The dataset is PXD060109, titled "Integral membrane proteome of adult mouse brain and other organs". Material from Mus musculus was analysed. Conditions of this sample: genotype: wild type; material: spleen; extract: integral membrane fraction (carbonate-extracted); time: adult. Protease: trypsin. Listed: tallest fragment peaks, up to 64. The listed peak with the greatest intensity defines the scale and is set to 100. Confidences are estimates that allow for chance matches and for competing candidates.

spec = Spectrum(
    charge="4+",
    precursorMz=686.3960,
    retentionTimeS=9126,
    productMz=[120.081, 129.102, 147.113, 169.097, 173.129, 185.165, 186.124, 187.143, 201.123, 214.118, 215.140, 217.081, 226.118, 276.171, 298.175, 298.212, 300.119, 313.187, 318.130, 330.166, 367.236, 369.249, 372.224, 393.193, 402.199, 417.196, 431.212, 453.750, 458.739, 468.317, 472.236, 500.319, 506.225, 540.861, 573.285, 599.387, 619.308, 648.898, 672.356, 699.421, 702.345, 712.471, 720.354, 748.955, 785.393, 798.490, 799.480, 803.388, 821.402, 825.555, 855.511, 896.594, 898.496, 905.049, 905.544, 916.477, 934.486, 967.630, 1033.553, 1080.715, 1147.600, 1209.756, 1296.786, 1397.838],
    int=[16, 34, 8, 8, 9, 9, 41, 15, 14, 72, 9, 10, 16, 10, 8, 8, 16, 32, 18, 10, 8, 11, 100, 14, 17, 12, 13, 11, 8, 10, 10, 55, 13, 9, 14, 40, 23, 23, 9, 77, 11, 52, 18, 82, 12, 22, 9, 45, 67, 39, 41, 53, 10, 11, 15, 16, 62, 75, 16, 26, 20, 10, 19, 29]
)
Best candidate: FKDDITTIVNVVTSEIAALLVKPQK 99%
Calculated monoisotopic mass: 2741.5579 Da; Precursor mass error: -1.1 ppm; Explained intensity: 92%; Bonds covered: 21 of 24; Measured neutral mass: 2741.555 Da
Matched peaks:
| m/z | ion |
|---|---|
| 147.113 | y1+ |
| 372.224 | y3+ |
| 500.319 | y4+ |
| 599.387 | y5+ |
| 712.471 | y6+ |
| 825.555 | y7+ |
| 896.594 | y8+ |
| 967.630 | y9+ |
| 1080.715 | y10+ |
| 540.861 | y10++ |
| 1209.756 | y11+ |
| 1296.786 | y12+ |
| 648.898 | y12++ |
| 1397.838 | y13+ |
| 699.421 | y13++ |
| 748.955 | y14++ |
| 798.490 | y15++ |
| 855.511 | y16++ |
| 905.049 | y17++ |
| 276.171 | b2+ |
| 506.225 | b4+ |
| 619.308 | b5+ |
| 720.354 | b6+ |
| 821.402 | b7+ |
| 934.486 | b8+ |
| 1033.553 | b9+ |
| 1147.600 | b10+ |
| 129.102 | y1-H2O+ |
| 702.345 | b6-H2O+ |
| 803.388 | b7-H2O+ |
| 402.199 | b7-H2O++ |
| 916.477 | b8-H2O+ |
| 458.739 | b8-H2O++ |
| 173.129 | VT-CO internal |
| 186.124 | VN-CO internal |
| 187.143 | IT-CO internal |
| 201.123 | VT internal |
| 214.118 | VN internal |
| 215.140 | IT internal |
| 217.081 | SE internal |
| 226.118 | PQ internal |
| 298.212 | ALL internal |
| 300.119 | TSE-H2O internal |
| 313.187 | VNV internal |
| 318.130 | TSE internal |
| 330.166 | DIT internal |
| 369.249 | IAAL internal |
| 417.196 | VTSE internal |
| 431.212 | DITT internal |
| 472.236 | KDDI internal |
| 120.081 | immonium F |
| 905.544 | y17++ iso1 |